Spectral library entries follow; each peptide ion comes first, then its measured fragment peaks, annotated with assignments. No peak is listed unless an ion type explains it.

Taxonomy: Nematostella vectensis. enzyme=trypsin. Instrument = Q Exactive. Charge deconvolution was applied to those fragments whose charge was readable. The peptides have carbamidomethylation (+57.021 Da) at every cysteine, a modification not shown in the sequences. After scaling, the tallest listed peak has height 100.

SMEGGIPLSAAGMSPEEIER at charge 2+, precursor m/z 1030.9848
```text
    175.119, 3 "y1+"
    183.149, 4 "internal IP-CO"
    191.085, 2 "a2+"
    211.144, 3 "internal IP"
    219.080, 2 "b2+"
    244.092, 3 "internal EGG"
    298.176, 2 "internal PLS"
    357.176, 2 "internal EGGI"
    417.245, 2 "y3+"
    440.250, 2 "internal PLSAA"
    444.155, 10 "b5-H2O+"
    462.165, 5 "b5+"
    546.287, 2 "y4+"
    547.253, 9 "a6+"
    575.251, 3 "b6+"
    772.383, 9 "y6+"
    859.413, 9 "y7+"
    990.459, 3 "y8+"
    1047.477, 15 "y9+"
    1118.516, 11 "y10+"
    1189.551, 8 "y11+"
    1276.584, 17 "y12+"
    1389.668, 2 "y13+"
    1468.713, 5 "y14-H2O+"
    1486.719, 100 "y14+"
```
ID confidence: very high, 99%

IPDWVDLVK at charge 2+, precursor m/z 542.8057
```text
    84.081, 6 "immonium K-NH3"
    86.097, 77 "immonium L/I"
    129.102, 8 "y1-H2O+"
    130.086, 9 "y1-NH3+"
    147.113, 17 "y1+"
    159.091, 4 "immonium W"
    183.149, 7 "a2+"
    185.092, 8 "internal PD-CO"
    211.144, 5 "b2+"
    213.087, 17 "internal PD"
    228.170, 2 "y2-H2O+"
    246.181, 4 "y2+"
    274.121, 3 "internal DW-CO"
    302.112, 2 "internal DW"
    341.255, 6 "y3-H2O+"
    359.268, 5 "y3+"
    399.165, 6 "internal PDW"
    401.181, 2 "internal DWV"
    474.291, 5 "y4+"
    516.212, 2 "internal DWVD"
    573.361, 7 "y5+"
    613.258, 6 "internal PDWVD"
    698.353, 2 "a6+"
    726.347, 8 "b6+"
    759.440, 16 "y6+"
    874.466, 20 "y7+"
    953.513, 3 "y8-H2O+"
    971.519, 100 "y8+"
```
ID confidence: very high, 99%

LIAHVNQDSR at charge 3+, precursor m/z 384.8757
```text
    84.045, 5 "immonium Q-NH3"
    86.097, 100 "immonium L/I"
    110.072, 19 "immonium H"
    158.093, 2 "y1-NH3+"
    175.119, 6 "y1+"
    181.109, 8 "internal AH-CO"
    199.181, 23 "a2+"
    209.103, 31 "internal AH"
    209.139, 3 "internal HV-CO"
    227.175, 3 "b2+"
    237.134, 5 "internal HV"
    245.125, 1 "y2-NH3+"
    262.151, 49 "y2+"
    308.172, 8 "internal AHV"
    322.188, 12 "internal IAH"
    377.176, 2 "y3+"
    419.693, 5 "y7-NH3++"
    421.252, 1 "internal IAHV"
    455.214, 4 "y8-NH3++"
    505.237, 3 "y4+"
    602.254, 1 "y5-NH3+"
    619.278, 21 "y5+"
    701.318, 2 "y6-NH3+"
    718.348, 30 "y6+"
    855.406, 29 "y7+"
    926.444, 22 "y8+"
    1039.528, 9 "y9+"
```
ID confidence: very high, 99%

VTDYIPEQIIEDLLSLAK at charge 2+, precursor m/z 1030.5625
```text
    173.129, 2 "a2+"
    183.113, 2 "b2-H2O+"
    201.124, 4 "b2+"
    217.082, 1 "internal TD"
    218.151, 1 "y2+"
    227.103, 2 "internal PE"
    249.160, 2 "internal YI-CO"
    251.103, 3 "internal DY-CO"
    277.154, 3 "internal YI"
    279.097, 5 "internal DY"
    298.140, 6 "b3-H2O+"
    316.150, 17 "b3+"
    355.161, 6 "internal PEQ"
    380.145, 14 "internal TDY"
    392.182, 3 "internal DYI"
    418.265, 3 "y4+"
    429.234, 2 "internal DLLS"
    451.219, 20 "a4+"
    468.246, 3 "internal IPEQ"
    479.213, 19 "b4+"
    493.229, 10 "internal TDYI"
    531.347, 1 "y5+"
    564.303, 6 "a5+"
    574.283, 2 "b5-H2O+"
    581.329, 2 "internal PEQII"
    592.298, 6 "b5+"
    644.434, 3 "y6+"
    710.368, 1 "internal PEQIIE"
    759.459, 2 "y7+"
    791.459, 2 "y14++"
    888.503, 5 "y8+"
    1001.586, 8 "y9+"
    1114.666, 4 "y10+"
    1242.726, 2 "y11+"
    1371.783, 1 "y12+"
    1450.809, 1 "y13-H2O+"
    1451.797, 1 "y13-NH3+"
    1468.825, 100 "y13+"
    1581.897, 3 "y14+"
```
ID confidence: very high, 99%